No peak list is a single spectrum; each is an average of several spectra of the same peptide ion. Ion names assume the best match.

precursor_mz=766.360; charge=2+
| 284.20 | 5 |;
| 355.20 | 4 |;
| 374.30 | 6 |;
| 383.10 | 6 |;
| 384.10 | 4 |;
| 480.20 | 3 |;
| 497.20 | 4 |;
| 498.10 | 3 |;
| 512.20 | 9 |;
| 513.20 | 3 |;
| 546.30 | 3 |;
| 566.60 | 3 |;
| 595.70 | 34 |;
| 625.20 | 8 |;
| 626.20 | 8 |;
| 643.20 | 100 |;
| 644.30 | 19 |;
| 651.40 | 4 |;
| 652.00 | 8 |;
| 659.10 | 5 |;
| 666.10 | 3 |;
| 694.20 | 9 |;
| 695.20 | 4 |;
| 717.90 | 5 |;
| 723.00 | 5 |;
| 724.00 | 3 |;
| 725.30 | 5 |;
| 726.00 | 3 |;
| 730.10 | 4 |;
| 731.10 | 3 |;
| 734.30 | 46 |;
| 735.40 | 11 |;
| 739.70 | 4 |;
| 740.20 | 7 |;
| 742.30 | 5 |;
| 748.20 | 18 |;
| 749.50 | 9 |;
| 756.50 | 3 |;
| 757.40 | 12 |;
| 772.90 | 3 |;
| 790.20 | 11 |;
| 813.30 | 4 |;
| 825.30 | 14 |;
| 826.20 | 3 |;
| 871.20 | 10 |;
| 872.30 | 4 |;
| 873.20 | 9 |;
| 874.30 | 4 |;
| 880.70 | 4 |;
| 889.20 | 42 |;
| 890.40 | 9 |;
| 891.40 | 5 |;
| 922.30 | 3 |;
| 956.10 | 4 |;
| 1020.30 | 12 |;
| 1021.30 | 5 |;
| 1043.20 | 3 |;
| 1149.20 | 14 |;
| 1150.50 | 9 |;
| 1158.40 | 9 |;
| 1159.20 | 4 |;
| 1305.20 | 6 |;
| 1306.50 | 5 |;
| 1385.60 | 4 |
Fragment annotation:
546.30 y5
643.20 y6
873.20 y8
1020.30 y9
1149.20 y10
717.90 y13(2+)
383.10 b4
512.20 b5
659.10 b6
889.20 b8
1043.20 b10
1158.40 b11
1385.60 b13
740.20 b7-H2O
871.20 b8-H2O
355.20 a4
757.40 prec-H2O(2+)
513.20 b5 isotope
644.30 y6 isotope
872.30 b8-H2O isotope
874.30 y8 isotope
1021.30 y9 isotope
Assignment: PEGVEM[+15.9949]VMPGDNIK
Probability correct: 90%
Lower-ranked matches: PEGVEMVM[+15.9949]PGDNIK (5%)
Molecular formula: C64H106N16O23S2

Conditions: The sample material stems from Escherichia coli. How were the ions fragmented? By CID. Fragment tolerance: 0.5 m/z.